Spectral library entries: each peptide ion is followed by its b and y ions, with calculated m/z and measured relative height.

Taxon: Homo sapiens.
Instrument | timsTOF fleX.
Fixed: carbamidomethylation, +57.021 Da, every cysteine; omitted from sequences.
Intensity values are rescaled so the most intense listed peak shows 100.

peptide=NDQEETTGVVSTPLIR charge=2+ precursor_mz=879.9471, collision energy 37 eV
288.203 45 y2
358.136 49 b3
487.178 20 b4
498.340 54 y4
599.388 97 y5
616.221 31 b5
686.420 64 y6
717.269 99 b6
785.488 100 y7
818.316 38 b7
875.338 50 b8
884.556 37 y8
941.578 67 y9
974.406 36 b9
1042.625 89 y10
1073.475 62 b10
1143.673 45 y11
1160.507 42 b11
1261.554 28 b12
1272.716 10 y12
1401.758 41 y13
1471.691 17 b14
1584.775 41 b15

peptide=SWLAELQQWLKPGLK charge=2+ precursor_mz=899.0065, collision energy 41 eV
387.203 43 b3
414.271 44 y4
458.240 31 b4
542.366 39 y5
587.282 100 b5
655.450 36 y6
700.366 54 b6
828.425 18 b7
841.529 46 y7
956.484 52 b8
969.588 52 y8
1097.647 50 y9
1142.563 24 b9
1210.731 7 y10
1255.647 30 b10
1339.773 22 y11
1410.810 8 y12
1480.795 33 b12
1537.816 29 b13

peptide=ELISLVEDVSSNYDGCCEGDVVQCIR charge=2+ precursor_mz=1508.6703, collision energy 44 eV
576.292 16 y4
675.361 100 y5
774.429 65 y6
1085.573 62 b10
1172.604 87 b11